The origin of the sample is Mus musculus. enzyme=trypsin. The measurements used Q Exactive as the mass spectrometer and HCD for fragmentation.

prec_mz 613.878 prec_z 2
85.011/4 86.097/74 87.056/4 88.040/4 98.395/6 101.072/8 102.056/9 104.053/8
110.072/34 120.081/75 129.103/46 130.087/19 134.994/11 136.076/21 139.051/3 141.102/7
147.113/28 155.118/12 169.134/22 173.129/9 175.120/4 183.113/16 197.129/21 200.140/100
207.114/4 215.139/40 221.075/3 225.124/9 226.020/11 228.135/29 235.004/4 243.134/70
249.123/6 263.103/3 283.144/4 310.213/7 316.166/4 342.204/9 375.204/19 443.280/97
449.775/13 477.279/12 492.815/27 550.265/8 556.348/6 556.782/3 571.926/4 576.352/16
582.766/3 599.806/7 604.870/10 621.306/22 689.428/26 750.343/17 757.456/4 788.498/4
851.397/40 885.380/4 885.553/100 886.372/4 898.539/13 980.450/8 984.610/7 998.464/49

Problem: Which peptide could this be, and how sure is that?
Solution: EIVPVLVSSRK
Estimated probability: 0.99

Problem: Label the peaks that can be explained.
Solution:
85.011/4 [?] 86.097/74 [L/I immonium] 87.056/4 [?] 88.040/4 [?] 98.395/6 [?] 101.072/8 [?] 102.056/9 [a1] 104.053/8 [?]
110.072/34 [?] 120.081/75 [?] 129.103/46 [y1-18] 130.087/19 [y1-17] 134.994/11 [?] 136.076/21 [?] 139.051/3 [?] 141.102/7 [?]
147.113/28 [y1] 155.118/12 [?] 169.134/22 [internal VP-28] 173.129/9 [?] 175.120/4 [?] 183.113/16 [?] 197.129/21 [internal VP] 200.140/100 [?]
207.114/4 [?] 215.139/40 [a2] 221.075/3 [?] 225.124/9 [b2-18] 226.020/11 [?] 228.135/29 [?] 235.004/4 [?] 243.134/70 [b2]
249.123/6 [?] 263.103/3 [?] 283.144/4 [?] 310.213/7 [internal IVP] 316.166/4 [?] 342.204/9 [b3] 375.204/19 [?] 443.280/97 [y8^2]
449.775/13 [?] 477.279/12 [y4] 492.815/27 [y9^2] 550.265/8 [?] 556.348/6 [?] 556.782/3 [?] 571.926/4 [?] 576.352/16 [y5]
582.766/3 [?] 599.806/7 [?] 604.870/10 [p-18^2] 621.306/22 [?] 689.428/26 [y6] 750.343/17 [?] 757.456/4 [?] 788.498/4 [y7]
851.397/40 [?] 885.380/4 [?] 885.553/100 [y8] 886.372/4 [?] 898.539/13 [?] 980.450/8 [?] 984.610/7 [?] 998.464/49 [?]

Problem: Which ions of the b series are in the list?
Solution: b2 and b3.

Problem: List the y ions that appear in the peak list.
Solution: y1, y4, y5, y6, y7, y8 and y9.

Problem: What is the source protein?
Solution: Acetyl-CoA acetyltransferase, cytosolic (Acat2, Q8CAY6), residues 201 to 211 (other genes whose proteins hold it: 1).